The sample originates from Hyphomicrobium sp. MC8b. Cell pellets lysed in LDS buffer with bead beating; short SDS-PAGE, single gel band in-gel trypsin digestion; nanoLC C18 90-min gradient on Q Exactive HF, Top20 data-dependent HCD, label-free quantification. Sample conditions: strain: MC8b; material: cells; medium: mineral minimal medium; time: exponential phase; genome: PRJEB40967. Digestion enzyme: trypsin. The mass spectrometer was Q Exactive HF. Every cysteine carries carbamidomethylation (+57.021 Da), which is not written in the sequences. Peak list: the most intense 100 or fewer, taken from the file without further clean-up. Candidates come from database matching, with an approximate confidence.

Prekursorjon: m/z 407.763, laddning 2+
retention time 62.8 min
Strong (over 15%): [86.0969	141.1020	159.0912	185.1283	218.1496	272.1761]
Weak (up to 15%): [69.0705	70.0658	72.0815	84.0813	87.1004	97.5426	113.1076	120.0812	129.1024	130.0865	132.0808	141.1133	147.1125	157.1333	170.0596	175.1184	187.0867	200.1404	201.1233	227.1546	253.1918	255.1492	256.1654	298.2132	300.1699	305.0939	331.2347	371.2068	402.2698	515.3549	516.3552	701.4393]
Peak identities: y1+ +K at 147.1125 | y2+ +A at 218.1496 | y3+ +L at 331.2347 | y4+ +A at 402.2698 | y5+ +L at 515.3549 | y6+ +W at 701.4393 | b2+ +IW at 300.1699 | y1-H2O+ at 129.1024 | y1-NH3+ at 130.0865 | y2-H2O+ at 200.1404 | y2-NH3+ at 201.1233 | a2+ at 272.1761 | LA-CO internal at 157.1333 | LA internal at 185.1283 | ALA internal at 256.1654 | LAL internal at 298.2132 | WLA internal at 371.2068 | immonium K-NH3 at 84.0813 | immonium L/I at 86.0969 | immonium W at 159.0912 | immonium L/I M+1 at 87.1004 | y5+ M+1 at 516.3552
Candidate: IWLALAK (prob. 0.99)
Formula: C41H67N9O8
Intensity explained: 76%
Backbone bonds with an ion: 6 of 6
Precursor neutral mass: 813.511 Da
Stretches of unproven order: none